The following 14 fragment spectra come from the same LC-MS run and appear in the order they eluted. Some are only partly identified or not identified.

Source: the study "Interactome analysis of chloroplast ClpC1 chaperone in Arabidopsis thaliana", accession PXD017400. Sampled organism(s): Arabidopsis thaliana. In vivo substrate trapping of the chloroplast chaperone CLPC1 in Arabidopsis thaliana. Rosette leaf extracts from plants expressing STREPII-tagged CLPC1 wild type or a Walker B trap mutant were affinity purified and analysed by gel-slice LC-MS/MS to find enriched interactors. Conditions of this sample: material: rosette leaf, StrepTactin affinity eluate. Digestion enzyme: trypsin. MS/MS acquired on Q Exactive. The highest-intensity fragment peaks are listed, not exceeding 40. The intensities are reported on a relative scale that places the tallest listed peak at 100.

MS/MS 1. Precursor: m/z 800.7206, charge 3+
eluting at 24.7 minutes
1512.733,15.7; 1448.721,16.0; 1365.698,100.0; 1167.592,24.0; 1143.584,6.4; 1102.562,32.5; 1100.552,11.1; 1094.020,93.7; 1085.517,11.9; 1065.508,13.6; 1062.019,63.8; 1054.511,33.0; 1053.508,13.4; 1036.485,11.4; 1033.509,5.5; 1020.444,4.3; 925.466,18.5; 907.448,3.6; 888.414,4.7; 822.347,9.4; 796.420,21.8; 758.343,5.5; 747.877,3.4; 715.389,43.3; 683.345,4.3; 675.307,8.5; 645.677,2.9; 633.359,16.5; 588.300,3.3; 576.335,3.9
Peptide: NVGGGSSSNKM(ox)PTLEEYGTNLTK
Match probability: 99%
Backbone bonds with an ion: 11 of 22
Source protein: Chaperone protein ClpC1, chloroplastic (CLPC1, Q9FI56)
Position in protein: 244-266
Specificity: one end was not made by the enzyme
Peak annotations:
1365.698 y(12)
1094.020 y(21)(2+)
1062.019 y(21)-CH4SO(2+)
1054.511 y(9)
1167.592 y(10)
796.420 y(7)
925.466 y(8)
633.359 y(6)
1512.733 y(13)
1065.508 y(20)(2+)
1085.517 y(21)-NH3(2+)
1036.485 y(9)-H2O
1033.509 y(20)-CH4SO(2+)
888.414 b(10)
1020.444 b(20)(2+)
683.345 y(12)(2+)
576.335 y(5)
907.448 y(8)-H2O

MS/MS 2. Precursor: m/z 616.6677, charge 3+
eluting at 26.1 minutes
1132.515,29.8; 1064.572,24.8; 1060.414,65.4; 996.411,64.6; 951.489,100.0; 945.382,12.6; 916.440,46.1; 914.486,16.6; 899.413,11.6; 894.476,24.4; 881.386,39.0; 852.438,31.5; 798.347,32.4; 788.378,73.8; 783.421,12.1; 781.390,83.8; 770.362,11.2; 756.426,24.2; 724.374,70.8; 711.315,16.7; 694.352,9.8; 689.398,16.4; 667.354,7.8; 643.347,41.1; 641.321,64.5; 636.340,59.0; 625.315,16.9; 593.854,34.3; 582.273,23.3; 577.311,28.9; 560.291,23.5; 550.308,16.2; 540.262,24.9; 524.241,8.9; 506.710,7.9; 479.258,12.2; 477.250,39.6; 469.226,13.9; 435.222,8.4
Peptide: KIQEHFLGLGSSAGQFK with an M+1 precursor
Match probability: 99%
Backbone bonds with an ion: 8 of 16
Peak annotations:
951.489 y(10)
781.390 y(8)
724.374 y(7)
636.340 b(5)
1064.572 y(11)
894.476 y(9)
550.308 y(5)
479.258 y(4)
783.421 b(6)

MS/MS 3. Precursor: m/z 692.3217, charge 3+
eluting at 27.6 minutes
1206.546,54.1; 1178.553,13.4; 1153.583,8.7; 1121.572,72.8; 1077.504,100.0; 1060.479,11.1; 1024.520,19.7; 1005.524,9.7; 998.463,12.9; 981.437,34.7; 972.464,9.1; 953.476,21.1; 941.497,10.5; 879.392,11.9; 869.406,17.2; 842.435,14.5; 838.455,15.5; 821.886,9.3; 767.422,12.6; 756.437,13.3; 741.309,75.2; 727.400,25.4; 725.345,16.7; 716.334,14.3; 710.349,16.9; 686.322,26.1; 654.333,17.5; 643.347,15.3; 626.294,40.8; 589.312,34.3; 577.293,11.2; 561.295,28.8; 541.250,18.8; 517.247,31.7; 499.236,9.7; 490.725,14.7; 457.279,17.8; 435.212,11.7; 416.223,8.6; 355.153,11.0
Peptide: RIGFDLD(-h2o)YDEKDSSYNR
Match probability: 20%
Also possible: RIGFDLDYD(-h2o)EKDSSYNR [20%]; something else [60%]
The site of the modification is ambiguous.
Peak annotations (best match):
1077.504 b(9)
741.309 y(6)
1206.546 b(10)
626.294 y(5)
981.437 y(8)-NH3
589.312 b(5)
686.322 prec-H2O(3+)
869.406 y(7)
725.345 b(12)(2+)
490.725 y(8)-H2O(2+)
716.334 b(12)-H2O(2+)
1178.553 a(10)
998.463 y(8)
435.212 y(7)(2+)
1060.479 b(9)-NH3

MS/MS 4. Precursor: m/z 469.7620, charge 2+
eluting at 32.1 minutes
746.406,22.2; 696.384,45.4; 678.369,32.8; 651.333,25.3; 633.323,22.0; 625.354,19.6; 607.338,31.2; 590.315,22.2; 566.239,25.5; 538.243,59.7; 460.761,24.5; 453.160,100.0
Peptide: EIADILLK + an aluminium ion in place of three protons (+23.958 Da) (site open)
Match probability: 90%
Peak annotations:
453.160 b(4)
538.243 a(5)
696.384 y(6)
678.369 y(6)-H2O
607.338 y(5)-H2O
566.239 b(5)
460.761 prec-H2O(2+)
625.354 y(5)

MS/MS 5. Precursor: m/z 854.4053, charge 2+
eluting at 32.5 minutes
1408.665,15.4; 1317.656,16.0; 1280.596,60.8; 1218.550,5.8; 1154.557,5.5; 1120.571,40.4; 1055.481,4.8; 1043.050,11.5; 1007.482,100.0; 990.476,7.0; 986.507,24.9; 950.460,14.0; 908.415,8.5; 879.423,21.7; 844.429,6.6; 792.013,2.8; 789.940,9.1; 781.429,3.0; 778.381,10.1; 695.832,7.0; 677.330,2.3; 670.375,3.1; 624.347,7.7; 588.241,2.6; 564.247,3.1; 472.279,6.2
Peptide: GELQC(cam)IGATTLD(-h2o)EYR
Match probability: 35%
Also possible: GELQC(cam)IGATTID(-h2o)EYR [35%]; GELQC(cam)IGATTLDE(-h2o)YR [15%]
Peak annotations (best match):
1007.482 y(9)
1280.596 y(11)
1120.571 y(10)
879.423 y(7)
1408.665 y(12)
950.460 y(8)
778.381 y(6)
695.832 y(12)-H2O(2+)
564.247 y(4)
588.241 b(5)
677.330 y(5)

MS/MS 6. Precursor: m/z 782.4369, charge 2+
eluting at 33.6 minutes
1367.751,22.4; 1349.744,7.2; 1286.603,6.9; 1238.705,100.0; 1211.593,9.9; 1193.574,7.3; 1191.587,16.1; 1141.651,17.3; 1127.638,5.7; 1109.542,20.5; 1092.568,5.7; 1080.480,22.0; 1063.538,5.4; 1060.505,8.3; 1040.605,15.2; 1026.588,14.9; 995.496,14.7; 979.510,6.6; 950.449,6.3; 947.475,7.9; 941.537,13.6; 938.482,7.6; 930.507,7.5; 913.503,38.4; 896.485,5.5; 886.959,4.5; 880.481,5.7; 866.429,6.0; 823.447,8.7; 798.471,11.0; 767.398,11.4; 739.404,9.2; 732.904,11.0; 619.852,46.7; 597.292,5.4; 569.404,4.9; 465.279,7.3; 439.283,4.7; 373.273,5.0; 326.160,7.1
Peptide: VPEPTVD(-h2o)ETIQILK
Match probability: 45%
Also possible: VPEPTVDE(-h2o)TIQILK [20%]; VPEPTVDET(-h2o)IQILK [20%]; something else [15%]
The site of the modification is ambiguous.
Source protein: Chaperone protein ClpC1, chloroplastic (CLPC1, Q9FI56)
Position in protein: 433-446
Peak annotations (best match):
1238.705 y(11)
619.852 y(11)(2+)
1367.751 y(12)
1141.651 y(10)
1191.587 b(11)
1040.605 y(9)
941.537 y(8)
732.904 y(13)(2+)
1349.744 y(12)-H2O
950.449 b(9)
1063.538 b(10)

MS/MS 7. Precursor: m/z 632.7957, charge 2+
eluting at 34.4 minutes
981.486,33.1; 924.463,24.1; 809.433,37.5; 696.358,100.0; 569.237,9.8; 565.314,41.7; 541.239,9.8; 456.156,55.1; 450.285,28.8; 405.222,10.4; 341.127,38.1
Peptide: WN(-nh3)GDIMDFKR
Match probability: 75%
Also possible: something else [25%]
Peak annotations:
696.358 y(5)
456.156 b(4)
565.314 y(4)
341.127 b(3)
809.433 y(6)
981.486 y(8)
450.285 y(3)
924.463 y(7)
405.222 y(6)(2+)
541.239 a(5)
569.237 b(5)

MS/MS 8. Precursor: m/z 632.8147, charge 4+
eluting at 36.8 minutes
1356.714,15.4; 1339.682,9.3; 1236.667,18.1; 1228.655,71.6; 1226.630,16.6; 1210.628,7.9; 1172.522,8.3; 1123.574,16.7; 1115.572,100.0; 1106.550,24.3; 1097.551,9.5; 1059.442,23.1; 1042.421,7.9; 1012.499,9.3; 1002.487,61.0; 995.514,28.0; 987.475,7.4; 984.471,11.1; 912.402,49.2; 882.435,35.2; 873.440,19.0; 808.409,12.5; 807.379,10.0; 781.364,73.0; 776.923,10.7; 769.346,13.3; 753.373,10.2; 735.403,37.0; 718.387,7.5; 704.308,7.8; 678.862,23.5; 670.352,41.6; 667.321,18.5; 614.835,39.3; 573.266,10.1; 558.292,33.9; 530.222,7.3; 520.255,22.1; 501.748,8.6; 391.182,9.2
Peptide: AHPDVFNMM(ox)LQILED(-h2o)GRLTDSK
Match probability: 15%
Also possible: AHPDVFNMM(ox)LQILEDGRLTD(-h2o)SK [15%]; AHPDVFNMM(ox)LQILEDGRLT(-h2o)DSK [5%]; something else [65%]
The site of the modification is ambiguous.
Peak annotations (best match):
1115.572 y(10)
781.364 b(7)
1228.655 y(11)
1002.487 y(9)
912.402 b(8)
670.352 y(12)-NH3(2+)
614.835 y(11)(2+)
735.403 y(13)(2+)
558.292 y(10)(2+)
678.862 y(12)(2+)
1059.442 b(9)
520.255 b(5)
873.440 y(8)
667.321 b(6)
1356.714 y(12)
984.471 y(9)-H2O
753.373 a(7)
573.266 internal PDVFN
1097.551 y(10)-H2O
1339.682 y(12)-NH3
391.182 b(7)(2+)
501.748 y(9)(2+)
1172.522 b(10)
1042.421 b(9)-NH3
704.308 internal PDVFNM
530.222 b(9)(2+)

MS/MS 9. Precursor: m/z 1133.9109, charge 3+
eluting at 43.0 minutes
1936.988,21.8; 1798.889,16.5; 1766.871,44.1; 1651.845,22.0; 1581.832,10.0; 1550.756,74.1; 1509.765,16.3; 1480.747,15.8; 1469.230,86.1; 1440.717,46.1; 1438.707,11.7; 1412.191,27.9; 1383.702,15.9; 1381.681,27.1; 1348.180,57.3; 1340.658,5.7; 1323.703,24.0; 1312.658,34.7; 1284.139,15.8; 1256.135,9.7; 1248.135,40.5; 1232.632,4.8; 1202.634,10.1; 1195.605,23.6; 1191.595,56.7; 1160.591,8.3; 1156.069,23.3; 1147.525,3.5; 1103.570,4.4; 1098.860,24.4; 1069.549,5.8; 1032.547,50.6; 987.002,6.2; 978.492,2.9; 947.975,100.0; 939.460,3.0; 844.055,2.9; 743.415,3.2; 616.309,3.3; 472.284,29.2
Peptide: SIVYGGGAAEIAC(pam)SLAVDAAADKYPGVEQYAIR
Match probability: 70%
Also possible: something else [30%]
Peak annotations:
1469.230 y(29)(2+)
1550.756 y(30)(2+)
1348.180 y(25)(2+)
1191.595 y(22)(2+)
1032.547 y(9)
1440.717 y(28)(2+)
1766.871 y(16)
1248.135 y(23)(2+)
1312.658 y(24)(2+)
1412.191 y(27)(2+)
1323.703 y(11)
1195.605 y(10)
1156.069 y(21)(2+)
1651.845 y(15)
1936.988 y(18)
1509.765 y(13)
1383.702 y(26)(2+)
1438.707 y(12)
616.309 b(7)-H2O

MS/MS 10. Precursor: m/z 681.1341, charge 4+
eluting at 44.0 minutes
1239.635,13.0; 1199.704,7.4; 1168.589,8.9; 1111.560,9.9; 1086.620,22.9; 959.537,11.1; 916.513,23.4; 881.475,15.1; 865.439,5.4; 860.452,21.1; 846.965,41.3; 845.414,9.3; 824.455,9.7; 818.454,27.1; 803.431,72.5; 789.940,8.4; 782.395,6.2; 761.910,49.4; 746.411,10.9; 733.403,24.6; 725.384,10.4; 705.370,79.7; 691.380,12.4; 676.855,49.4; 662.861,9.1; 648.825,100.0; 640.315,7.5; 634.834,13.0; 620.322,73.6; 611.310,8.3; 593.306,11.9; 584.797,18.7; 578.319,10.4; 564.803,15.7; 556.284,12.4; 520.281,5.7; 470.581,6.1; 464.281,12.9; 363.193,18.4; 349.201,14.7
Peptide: none found

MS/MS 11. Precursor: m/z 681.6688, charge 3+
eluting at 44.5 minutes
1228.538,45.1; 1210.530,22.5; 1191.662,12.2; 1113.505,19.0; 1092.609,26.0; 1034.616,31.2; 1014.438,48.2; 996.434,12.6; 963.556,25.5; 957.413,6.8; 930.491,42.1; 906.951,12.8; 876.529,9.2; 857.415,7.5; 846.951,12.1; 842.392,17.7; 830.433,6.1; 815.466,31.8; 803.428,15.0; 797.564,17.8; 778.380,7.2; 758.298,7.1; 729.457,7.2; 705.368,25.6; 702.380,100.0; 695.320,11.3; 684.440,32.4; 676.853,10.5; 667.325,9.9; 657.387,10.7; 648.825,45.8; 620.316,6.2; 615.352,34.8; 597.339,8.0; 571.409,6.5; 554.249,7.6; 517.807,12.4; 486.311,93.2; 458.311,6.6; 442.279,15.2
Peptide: VEIESLFDGVDLSEPLTR, carrying an aluminium ion in place of three protons (+23.958 Da) at an undetermined site
Match probability: 90%
Peak annotations:
702.380 y(6)
486.311 y(4)
1014.438 b(9)
1228.538 b(11)
930.491 y(8)
615.352 y(5)
815.466 y(7)
1210.530 b(11)-H2O
1113.505 b(10)
842.392 b(7)
996.434 b(9)-H2O
695.320 b(6)
667.325 a(6)
597.339 y(5)-H2O
957.413 b(8)

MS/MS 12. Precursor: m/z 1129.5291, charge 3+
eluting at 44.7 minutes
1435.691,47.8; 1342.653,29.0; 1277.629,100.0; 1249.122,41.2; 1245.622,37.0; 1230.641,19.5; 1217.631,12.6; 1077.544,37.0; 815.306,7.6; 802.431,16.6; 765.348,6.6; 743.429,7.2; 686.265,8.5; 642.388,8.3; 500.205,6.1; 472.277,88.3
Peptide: AESETGEEGPM(ox)VTESDIQHIVS(fo)SWTGIPVEK
Match probability: 20%
Also possible: AESETGEEGPM(ox)VTESDIQHIVSS(fo)WTGIPVEK [20%]; something else [60%]
The site of the modification is ambiguous.
Peak annotations (best match):
1277.629 y(23)(2+)
472.277 y(4)
1249.122 y(22)(2+)
1077.544 y(19)(2+)
1230.641 y(11)
686.265 b(7)-H2O
642.388 y(6)
815.306 b(8)-H2O
743.429 y(7)
500.205 b(5)-H2O

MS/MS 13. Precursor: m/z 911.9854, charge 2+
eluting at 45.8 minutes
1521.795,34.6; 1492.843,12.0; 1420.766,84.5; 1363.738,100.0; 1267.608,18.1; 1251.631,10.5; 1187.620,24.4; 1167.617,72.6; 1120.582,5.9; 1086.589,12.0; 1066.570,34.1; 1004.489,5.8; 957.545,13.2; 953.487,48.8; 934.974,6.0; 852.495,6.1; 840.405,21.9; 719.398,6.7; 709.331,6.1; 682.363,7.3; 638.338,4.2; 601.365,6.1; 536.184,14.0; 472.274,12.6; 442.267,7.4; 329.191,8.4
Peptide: GMLTGPVTILNW(diox)SFVR
Match probability: 35%
Also possible: something else [65%]
Peak annotations:
1363.738 y(11)
1420.766 y(12)
1167.617 y(9)
953.487 y(7)
1521.795 y(13)
1066.570 y(8)
840.405 y(6)
442.267 internal TILN
682.363 y(11)(2+)
709.331 y(5)-NH3
638.338 b(7)-H2O

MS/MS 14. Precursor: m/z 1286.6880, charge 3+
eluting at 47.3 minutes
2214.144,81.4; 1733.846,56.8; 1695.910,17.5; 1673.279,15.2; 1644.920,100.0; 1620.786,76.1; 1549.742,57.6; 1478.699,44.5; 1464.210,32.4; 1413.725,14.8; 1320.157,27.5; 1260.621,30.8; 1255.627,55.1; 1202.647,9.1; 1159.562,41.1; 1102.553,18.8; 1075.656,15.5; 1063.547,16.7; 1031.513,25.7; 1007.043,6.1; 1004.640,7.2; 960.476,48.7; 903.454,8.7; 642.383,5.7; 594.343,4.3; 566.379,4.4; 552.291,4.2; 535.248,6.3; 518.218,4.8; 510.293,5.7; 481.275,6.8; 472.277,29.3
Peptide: GPNSITPNILKPDLIAPGVNILAAW(diox)TGAAGPTGLASDSR
Match probability: 40%
Also possible: something else [60%]
Peak annotations:
1644.920 b(16)
2214.144 y(23)
1620.786 y(17)
1549.742 y(16)
1733.846 y(18)
960.476 y(10)
1478.699 y(15)
1159.562 y(13)
1260.621 y(14)
1031.513 y(11)
1102.553 y(12)
903.454 y(9)
481.275 internal PGVNI
535.248 y(5)
510.293 internal PDLIA
518.218 y(5)-NH3